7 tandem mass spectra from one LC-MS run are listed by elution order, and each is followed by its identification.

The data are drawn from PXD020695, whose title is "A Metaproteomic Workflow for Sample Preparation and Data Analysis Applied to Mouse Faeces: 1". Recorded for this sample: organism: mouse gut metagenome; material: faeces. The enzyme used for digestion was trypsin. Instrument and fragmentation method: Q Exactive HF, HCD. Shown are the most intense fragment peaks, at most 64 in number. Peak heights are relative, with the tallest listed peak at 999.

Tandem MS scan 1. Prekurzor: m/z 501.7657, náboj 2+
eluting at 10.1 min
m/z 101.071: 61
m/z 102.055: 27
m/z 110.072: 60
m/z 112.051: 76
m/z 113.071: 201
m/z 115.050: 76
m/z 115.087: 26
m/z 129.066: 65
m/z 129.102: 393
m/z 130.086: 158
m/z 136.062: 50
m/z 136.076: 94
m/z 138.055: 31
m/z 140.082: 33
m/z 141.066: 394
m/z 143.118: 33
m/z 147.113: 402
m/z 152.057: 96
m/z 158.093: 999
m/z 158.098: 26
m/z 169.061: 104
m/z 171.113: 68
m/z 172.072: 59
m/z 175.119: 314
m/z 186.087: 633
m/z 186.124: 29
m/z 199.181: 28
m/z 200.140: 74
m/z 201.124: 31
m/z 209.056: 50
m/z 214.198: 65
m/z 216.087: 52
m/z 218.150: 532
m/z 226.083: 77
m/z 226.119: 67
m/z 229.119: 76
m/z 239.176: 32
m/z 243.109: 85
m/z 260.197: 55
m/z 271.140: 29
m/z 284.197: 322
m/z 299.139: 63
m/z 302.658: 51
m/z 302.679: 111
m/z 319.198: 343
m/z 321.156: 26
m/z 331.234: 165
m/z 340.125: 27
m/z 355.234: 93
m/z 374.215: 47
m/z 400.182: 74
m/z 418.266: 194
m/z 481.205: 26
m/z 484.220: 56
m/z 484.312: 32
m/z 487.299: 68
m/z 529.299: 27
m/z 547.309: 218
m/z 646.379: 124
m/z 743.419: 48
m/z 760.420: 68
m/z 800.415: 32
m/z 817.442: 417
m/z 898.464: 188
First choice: NAGNVEVTAK
Assignment confidence: confident, 99%
PTMs: none | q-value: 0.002 | Order not fixed by the main ion series: N1-A2
Peak assignments: a2 at 158.09 | b2 at 186.09 | y2 at 218.15 | y8 at 817.44 | y1 at 147.11 | y1-H2O at 129.10 | y3 at 319.20 | y5 at 547.31 | y4 at 418.27 | y1-NH3 at 130.09 | y6 at 646.38 | b2-NH3 at 169.06 | b3 at 243.11 | b3-NH3 at 226.08 | internal VE at 229.12 | y2-H2O at 200.14 | internal GNVE at 400.18 | y7 at 760.42 | internal AG at 129.07 | internal AG-CO at 101.07 | internal GN at 172.07 | y8-NH3 at 800.42 | y2-NH3 at 201.12 | internal GNV at 271.14 | immonium E at 102.06 | b4-NH3 at 340.13 | y5-H2O at 529.30

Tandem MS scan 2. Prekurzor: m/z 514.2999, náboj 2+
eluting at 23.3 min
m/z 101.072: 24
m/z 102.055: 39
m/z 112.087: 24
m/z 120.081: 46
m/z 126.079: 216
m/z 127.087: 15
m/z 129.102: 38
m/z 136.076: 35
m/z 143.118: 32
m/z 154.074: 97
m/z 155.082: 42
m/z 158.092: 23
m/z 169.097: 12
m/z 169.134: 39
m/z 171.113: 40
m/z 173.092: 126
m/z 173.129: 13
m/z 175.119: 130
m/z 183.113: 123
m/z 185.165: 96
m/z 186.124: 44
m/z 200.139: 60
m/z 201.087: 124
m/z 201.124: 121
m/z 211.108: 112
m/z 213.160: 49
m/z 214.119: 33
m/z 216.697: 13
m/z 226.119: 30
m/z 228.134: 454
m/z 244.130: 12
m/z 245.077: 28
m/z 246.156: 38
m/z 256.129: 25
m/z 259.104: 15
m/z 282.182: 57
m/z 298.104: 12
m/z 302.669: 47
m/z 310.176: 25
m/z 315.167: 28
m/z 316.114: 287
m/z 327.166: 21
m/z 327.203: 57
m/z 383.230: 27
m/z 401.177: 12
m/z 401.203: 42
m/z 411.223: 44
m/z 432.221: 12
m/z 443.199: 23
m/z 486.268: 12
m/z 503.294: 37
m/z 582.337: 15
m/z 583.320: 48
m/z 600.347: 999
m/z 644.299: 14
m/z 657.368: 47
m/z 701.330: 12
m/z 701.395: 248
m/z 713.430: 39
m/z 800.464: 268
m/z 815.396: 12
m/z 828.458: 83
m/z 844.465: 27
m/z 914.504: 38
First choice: LNVTPQTVR
Assignment confidence: confident, 99%
PTMs: none | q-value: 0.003 | Order not fixed by the main ion series: Q6-V8
Peak assignments: y5 at 600.35 | b2 at 228.13 | y7 at 800.46 | y6 at 701.40 | y1 at 175.12 | internal VT-H2O at 183.11 | internal VT at 201.12 | b2-NH3 at 211.11 | a2 at 200.14 | b3 at 327.20 | y5-NH3 at 583.32 | internal NV-CO at 186.12 | b4-NH3 at 411.22 | y8 at 914.50 | y4 at 503.29 | internal NV at 214.12 | internal PQ at 226.12 | internal NVT at 315.17 | b3-NH3 at 310.18 | immonium Q at 101.07 | immonium R-NH3 at 112.09 | y1-NH3 at 158.09 | internal TPQ at 327.17 | y5-H2O at 582.34 | internal VT-CO at 173.13 | y4-NH3 at 486.27

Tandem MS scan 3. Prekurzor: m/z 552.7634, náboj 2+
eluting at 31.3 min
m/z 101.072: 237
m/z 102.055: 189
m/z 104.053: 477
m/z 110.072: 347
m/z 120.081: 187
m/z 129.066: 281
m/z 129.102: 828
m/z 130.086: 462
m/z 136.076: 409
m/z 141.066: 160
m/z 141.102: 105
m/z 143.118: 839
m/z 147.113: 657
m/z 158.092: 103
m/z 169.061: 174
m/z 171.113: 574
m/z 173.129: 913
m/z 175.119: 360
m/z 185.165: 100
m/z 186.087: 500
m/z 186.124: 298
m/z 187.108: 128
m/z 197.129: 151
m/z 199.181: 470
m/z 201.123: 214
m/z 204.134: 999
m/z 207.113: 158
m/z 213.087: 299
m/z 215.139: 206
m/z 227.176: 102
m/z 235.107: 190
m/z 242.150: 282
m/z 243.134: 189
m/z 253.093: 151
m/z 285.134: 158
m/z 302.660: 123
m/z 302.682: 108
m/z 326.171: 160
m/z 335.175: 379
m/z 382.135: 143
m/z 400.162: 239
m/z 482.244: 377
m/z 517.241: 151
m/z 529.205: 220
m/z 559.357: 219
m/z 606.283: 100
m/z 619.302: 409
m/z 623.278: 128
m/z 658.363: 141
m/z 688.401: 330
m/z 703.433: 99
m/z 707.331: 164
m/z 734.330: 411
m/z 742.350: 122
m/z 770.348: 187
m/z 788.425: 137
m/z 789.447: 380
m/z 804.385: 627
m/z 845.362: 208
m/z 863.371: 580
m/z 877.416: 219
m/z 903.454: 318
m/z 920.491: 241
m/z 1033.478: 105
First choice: AGLEDHFMGK
Assignment confidence: confident, 99%
PTMs: none | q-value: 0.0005 | Order not fixed by the main ion series: none
Peak assignments: y2 at 204.13 | y1-H2O at 129.10 | y1 at 147.11 | y7 at 863.37 | immonium M at 104.05 | y1-NH3 at 130.09 | y6 at 734.33 | y5 at 619.30 | y3 at 335.18 | y4 at 482.24 | immonium H at 110.07 | y2-H2O at 186.12 | b3 at 242.15 | b2 at 129.07 | internal DHF at 400.16 | a2 at 101.07 | internal EDHF at 529.21 | y7-H2O at 845.36 | immonium E at 102.06 | immonium F at 120.08 | b7 at 770.35 | y9++ at 517.24 | internal EDH at 382.14 | b6 at 623.28 | y2-NH3 at 187.11 | a7 at 742.35 | y9 at 1033.48

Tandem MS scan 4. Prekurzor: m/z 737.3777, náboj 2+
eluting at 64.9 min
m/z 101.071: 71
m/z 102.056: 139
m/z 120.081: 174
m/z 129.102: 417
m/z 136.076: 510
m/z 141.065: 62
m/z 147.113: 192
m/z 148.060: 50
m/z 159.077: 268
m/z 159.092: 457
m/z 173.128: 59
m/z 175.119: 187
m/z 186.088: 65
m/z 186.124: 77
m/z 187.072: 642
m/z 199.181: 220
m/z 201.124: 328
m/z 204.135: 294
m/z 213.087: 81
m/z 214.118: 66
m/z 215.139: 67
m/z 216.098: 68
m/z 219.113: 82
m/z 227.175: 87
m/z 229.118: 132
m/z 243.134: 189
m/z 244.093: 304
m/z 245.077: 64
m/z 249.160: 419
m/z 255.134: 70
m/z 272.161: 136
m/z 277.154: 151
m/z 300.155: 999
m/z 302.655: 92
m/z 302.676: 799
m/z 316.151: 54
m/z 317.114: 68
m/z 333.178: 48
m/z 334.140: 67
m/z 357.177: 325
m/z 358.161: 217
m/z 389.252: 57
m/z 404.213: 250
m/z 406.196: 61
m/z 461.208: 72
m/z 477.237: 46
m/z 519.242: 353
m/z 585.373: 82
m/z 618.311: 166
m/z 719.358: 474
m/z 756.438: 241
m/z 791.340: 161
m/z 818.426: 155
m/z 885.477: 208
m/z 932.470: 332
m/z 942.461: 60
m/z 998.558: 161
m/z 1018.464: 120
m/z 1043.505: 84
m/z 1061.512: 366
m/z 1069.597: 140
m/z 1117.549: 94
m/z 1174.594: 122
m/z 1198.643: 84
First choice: DALLENVTVDAEGK
Assignment confidence: confident, 99%
PTMs: none | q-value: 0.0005 | Order not fixed by the main ion series: D1-A2
Peak assignments: b3 at 300.16 | b2 at 187.07 | y7 at 719.36 | y1-H2O at 129.10 | y10 at 1061.51 | y5 at 519.24 | y9 at 932.47 | internal LEN at 357.18 | y2 at 204.14 | a2 at 159.08 | y4 at 404.21 | y1 at 147.11 | y6 at 618.31 | y8 at 818.43 | immonium E at 102.06 | a3 at 272.16 | y11 at 1174.59 | y10-H2O at 1043.51 | y2-H2O at 186.12 | y3-NH3 at 316.15 | y3 at 333.18

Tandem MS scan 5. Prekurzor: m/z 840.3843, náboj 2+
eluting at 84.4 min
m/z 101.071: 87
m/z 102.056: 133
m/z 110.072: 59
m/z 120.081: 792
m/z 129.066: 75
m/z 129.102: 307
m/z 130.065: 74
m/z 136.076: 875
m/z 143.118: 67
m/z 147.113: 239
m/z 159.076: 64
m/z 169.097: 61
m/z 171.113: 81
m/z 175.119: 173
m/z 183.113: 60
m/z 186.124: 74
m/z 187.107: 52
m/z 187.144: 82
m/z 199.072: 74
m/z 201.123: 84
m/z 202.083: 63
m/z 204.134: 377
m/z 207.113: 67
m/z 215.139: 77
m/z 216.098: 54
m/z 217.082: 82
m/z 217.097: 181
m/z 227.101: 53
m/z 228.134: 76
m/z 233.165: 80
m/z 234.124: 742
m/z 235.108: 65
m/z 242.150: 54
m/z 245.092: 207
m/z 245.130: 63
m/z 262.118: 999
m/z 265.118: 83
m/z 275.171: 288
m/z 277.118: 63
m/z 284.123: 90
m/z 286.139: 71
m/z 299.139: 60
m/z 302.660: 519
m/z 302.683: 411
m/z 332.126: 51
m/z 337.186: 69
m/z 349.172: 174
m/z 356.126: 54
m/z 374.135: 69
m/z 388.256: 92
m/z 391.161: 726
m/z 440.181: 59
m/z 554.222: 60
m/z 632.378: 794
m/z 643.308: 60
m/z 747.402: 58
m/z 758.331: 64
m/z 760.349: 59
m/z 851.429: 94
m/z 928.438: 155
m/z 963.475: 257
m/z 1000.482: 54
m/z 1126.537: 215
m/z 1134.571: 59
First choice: NFEYFSEDPYLAGK
Assignment confidence: confident, 99%
PTMs: none | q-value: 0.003 | Order not fixed by the main ion series: N1-F2, F5-Y10
Peak assignments: b2 at 262.12 | immonium Y at 136.08 | immonium F at 120.08 | a2 at 234.12 | b3 at 391.16 | y2 at 204.13 | y1-H2O at 129.10 | y3 at 275.17 | y1 at 147.11 | y10 at 1126.54 | b2-NH3 at 245.09 | internal FS-H2O at 217.10 | immonium E at 102.06 | y4 at 388.26 | internal AG-CO at 101.07 | internal SE at 217.08 | internal AG at 129.07 | internal SE-H2O at 199.07 | y2-H2O at 186.12 | b3-NH3 at 374.14 | internal FS-CO at 207.11 | internal FS at 235.11 | internal FE at 277.12 | b4 at 554.22 | internal FEY at 440.18 | internal LAG at 242.15 | y2-NH3 at 187.11

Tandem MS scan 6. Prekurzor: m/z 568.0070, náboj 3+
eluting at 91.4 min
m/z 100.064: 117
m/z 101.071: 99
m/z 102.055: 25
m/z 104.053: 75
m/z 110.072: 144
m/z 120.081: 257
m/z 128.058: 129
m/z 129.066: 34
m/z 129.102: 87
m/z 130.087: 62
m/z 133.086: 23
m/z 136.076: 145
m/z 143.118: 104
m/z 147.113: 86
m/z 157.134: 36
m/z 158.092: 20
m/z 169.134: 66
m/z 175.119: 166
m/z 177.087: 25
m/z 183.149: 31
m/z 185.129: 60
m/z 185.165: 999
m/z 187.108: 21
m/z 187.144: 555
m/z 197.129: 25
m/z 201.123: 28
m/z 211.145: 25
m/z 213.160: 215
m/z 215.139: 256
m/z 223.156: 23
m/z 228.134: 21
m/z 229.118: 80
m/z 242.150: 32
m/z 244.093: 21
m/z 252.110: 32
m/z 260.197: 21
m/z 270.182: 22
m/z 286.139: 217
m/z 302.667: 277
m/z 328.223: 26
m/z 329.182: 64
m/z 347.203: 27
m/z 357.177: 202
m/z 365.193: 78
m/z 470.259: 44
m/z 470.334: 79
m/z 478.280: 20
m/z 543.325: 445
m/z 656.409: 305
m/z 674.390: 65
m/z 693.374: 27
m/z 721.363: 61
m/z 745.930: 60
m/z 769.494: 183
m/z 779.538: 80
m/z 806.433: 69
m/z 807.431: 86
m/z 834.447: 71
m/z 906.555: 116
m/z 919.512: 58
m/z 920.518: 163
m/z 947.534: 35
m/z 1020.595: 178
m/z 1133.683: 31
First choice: VLGDLAINHIIPVATR
Assignment confidence: confident, 99%
PTMs: none | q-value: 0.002 | Order not fixed by the main ion series: V1-L2, D4-A6, P12-V13, A14-T15
Peak assignments: a2 at 185.17 | y5 at 543.33 | y6 at 656.41 | internal LGD at 286.14 | b2 at 213.16 | internal GDLA at 357.18 | y7 at 769.49 | y9 at 1020.60 | y1 at 175.12 | immonium H at 110.07 | y8 at 906.56 | internal INH at 365.19 | y10 at 1133.68 | y3 at 347.20 | b3 at 270.18 | y1-NH3 at 158.09 | y13+++ at 478.28

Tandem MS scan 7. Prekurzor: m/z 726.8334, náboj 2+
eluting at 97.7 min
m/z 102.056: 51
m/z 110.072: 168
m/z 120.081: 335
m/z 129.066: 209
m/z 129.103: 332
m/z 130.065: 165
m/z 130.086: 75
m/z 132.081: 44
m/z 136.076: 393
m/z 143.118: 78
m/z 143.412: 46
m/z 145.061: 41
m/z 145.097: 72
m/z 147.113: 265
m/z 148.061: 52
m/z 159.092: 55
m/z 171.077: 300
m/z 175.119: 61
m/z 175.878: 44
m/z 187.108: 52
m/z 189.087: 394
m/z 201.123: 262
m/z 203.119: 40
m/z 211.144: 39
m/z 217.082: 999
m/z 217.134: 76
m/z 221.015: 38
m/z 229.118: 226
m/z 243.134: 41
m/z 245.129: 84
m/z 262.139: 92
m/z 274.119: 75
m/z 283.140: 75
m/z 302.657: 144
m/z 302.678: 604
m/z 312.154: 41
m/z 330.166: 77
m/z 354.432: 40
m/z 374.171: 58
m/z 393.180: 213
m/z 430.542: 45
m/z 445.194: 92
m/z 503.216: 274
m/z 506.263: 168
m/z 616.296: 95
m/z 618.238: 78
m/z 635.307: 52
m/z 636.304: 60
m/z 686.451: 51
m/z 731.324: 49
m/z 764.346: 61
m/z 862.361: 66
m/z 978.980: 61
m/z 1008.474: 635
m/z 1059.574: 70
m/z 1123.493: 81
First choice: TDIDPFEEIMDK
Assignment confidence: confident, 99%
PTMs: none | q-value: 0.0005 | Order not fixed by the main ion series: T1-D2, P5-F6
Peak assignments: b2 at 217.08 | y8 at 1008.47 | a2 at 189.09 | immonium F at 120.08 | y1-H2O at 129.10 | internal PFEE at 503.22 | y1 at 147.11 | internal DI-CO at 201.12 | internal DI at 229.12 | y3 at 393.18 | y4 at 506.26 | internal PFEEI at 616.30 | y2 at 262.14 | b4 at 445.19 | internal PF at 245.13 | y9 at 1123.49 | b3 at 330.17 | internal PF-CO at 217.13 | y1-NH3 at 130.09 | y6 at 764.35 | internal PFE at 374.17 | y5 at 635.31 | immonium E at 102.06 | internal EI at 243.13 | b3-H2O at 312.15